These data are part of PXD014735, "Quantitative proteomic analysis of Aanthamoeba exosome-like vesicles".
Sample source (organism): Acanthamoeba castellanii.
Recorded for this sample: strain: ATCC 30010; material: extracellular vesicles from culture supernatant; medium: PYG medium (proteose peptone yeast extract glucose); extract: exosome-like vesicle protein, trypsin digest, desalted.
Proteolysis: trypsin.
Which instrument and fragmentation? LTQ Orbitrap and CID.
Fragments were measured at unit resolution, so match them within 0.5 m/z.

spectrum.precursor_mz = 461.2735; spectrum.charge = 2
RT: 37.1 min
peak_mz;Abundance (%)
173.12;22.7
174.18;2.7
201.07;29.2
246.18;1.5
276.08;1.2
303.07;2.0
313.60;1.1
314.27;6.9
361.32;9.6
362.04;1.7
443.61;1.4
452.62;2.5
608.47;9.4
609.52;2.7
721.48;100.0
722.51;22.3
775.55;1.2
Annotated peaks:
| m/z | ion |
|---|---|
| 721.48 | y7 |
| 201.07 | b2 |
| 173.12 | a2 |
| 722.51 | y7 isotope |
| 361.32 | y7 2+ |
| 608.47 | y6 |
| 314.27 | b3 |
| 609.52 | y6 isotope |
| 246.18 | y2 |
| 775.55 | b8 |
Proposed peptides:
  TVLFSGAVK: almost certain, 99%
Modified residues: none
Molecular formula: C43H72N10O12
Monoisotopic mass: 920.5331 Da
Precursor mass error: -0.7 ppm
Explained intensity: 94%
Bonds covered: 4 of 8
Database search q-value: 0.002
Precursor neutral mass: 920.532 Da